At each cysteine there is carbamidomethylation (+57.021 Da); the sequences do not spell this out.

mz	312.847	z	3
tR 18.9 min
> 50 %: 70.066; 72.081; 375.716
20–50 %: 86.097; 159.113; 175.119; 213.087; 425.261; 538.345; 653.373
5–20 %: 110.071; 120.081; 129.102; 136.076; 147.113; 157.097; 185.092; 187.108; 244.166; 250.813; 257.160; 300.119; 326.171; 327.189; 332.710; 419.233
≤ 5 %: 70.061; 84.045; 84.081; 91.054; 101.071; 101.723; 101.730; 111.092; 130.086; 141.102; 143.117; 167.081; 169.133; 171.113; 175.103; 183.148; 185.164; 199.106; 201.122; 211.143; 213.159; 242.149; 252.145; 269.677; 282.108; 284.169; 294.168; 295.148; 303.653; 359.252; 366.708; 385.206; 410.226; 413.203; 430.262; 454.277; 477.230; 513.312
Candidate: VSPDIIHR (confidence 99%)
Modifications: none; Calculated mass: 935.5189 Da; Explained intensity: 81%; Backbone bonds with an ion: 6 of 7; From protein: MYND-type domain-containing protein (PSYICH_LOCUS9843, A0A9P0CW22); Location: 229-236; Organism: Psylliodes chrysocephalus; Residues the ladder does not order: I6-H7
Peak labels:
  72.08 immonium V
  70.07 immonium P
  375.72 y(6) 2+
  159.11 a(2)
  86.10 immonium L/I
  653.37 y(5)
  213.09 internal-PD
  425.26 y(3)
  538.35 y(4)
  175.12 y(1)
  185.09 internal-SP
  187.11 b(2)
  250.81 y(6) 3+
  157.10 internal-SP-CO
  300.12 internal-SPD
  419.23 y(7) 2+
  110.07 immonium H
  326.17 internal-PDI
  327.19 y(5) 2+
  413.20 internal-SPDI
  366.71 y(6)-H2O 2+
  167.08 internal-SP-H2O
  410.23 y(7)-H2O 2+
  269.68 y(4) 2+
  294.17 y(2)-H2O
  295.15 y(2)-NH3
  282.11 internal-SPD-H2O

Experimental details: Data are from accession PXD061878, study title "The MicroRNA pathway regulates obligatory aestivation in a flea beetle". The sample under study is from Psylliodes chrysocephalus. Recorded for this sample: material: whole body, adult females (pool of 4). Protease for the digest: trypsin. The mass spectrometer used was Q Exactive, with HCD as the fragmentation method.